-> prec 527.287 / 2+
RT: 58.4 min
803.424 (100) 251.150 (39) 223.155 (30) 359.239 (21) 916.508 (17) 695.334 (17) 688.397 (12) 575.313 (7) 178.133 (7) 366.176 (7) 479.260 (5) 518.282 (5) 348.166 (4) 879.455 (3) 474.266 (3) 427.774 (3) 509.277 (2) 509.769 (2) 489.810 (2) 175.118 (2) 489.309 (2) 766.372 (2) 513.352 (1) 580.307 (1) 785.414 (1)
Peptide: HIDLTDAIR
How sure: 99%
PTMs: none
Chemical formula: C45H76N14O15
Calculated mass: 1052.5615 Da
Share of listed intensity explained: 93%
Bonds covered: 8 of 8
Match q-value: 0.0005
Precursor neutral mass: 1052.559 Da
Order not fixed by the main ion series: none
Fragment annotation: 175.118 y1+; 223.155 a2+; 251.150 b2+; 359.239 y3+; 366.176 b3+; 474.266 y4+; 479.260 b4+; 518.282 prec-H2O++; 575.313 y5+; 580.307 b5+; 688.397 y6+; 695.334 b6+; 766.372 b7+; 785.414 y7-H2O+; 803.424 y7+; 879.455 b8+; 916.508 y8+

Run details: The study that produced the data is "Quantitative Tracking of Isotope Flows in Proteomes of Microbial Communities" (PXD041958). The study develops a proteomic stable isotope probing method that identifies and quantifies 15N incorporation into thousands of proteins from microbial community samples. It was validated with acid mine drainage biofilm standards of known 15N enrichment and then used to follow 15N flow from established into regrowing biofilms over time. These runs are repeat injections of one dynamic SIP sample at the first time point. Experimental condition: organism: acid mine drainage microbial community; material: biofilm; time: time point 0; setting: laboratory bioreactor, 40 °C, aerobic. The digesting enzyme was trypsin. Instrument: LTQ Orbitrap Velos; fragmentation: CID.